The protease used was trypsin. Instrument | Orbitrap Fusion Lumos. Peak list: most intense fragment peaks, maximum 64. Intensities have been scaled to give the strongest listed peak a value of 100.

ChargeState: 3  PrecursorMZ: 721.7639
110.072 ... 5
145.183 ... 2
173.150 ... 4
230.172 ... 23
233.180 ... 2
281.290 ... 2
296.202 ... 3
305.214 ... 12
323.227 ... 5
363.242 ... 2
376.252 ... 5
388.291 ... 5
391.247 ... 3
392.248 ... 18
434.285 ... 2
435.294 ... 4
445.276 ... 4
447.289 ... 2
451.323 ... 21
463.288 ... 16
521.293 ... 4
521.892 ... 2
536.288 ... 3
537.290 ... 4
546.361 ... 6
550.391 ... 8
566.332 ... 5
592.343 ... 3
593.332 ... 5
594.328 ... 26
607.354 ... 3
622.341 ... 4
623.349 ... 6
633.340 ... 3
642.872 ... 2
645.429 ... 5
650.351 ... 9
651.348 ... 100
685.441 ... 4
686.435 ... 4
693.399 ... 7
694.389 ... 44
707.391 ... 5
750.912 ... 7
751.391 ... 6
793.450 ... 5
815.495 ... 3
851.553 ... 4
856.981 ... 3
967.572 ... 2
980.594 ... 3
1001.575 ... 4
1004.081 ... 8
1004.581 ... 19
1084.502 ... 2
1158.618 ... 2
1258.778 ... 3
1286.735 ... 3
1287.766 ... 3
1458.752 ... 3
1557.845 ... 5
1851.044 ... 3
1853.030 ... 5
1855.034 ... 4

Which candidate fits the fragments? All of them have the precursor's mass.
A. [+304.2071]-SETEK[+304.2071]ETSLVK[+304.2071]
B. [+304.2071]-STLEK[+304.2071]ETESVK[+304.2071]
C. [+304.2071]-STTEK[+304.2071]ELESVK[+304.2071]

Candidate A. Matching the b and y ions to the spectrum gives 12 for A, 4 for B and 5 for C.

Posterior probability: 99%
What each peak is: 451.323: y1, 550.391: y2, 851.553: y5, 980.594: y6, 392.248: b1, 521.293: b2, 622.341: b3, 751.391: b4, 592.343: b5++, 707.391: b7++, 750.912: b8++, 856.981: b10++, 305.214: intact tag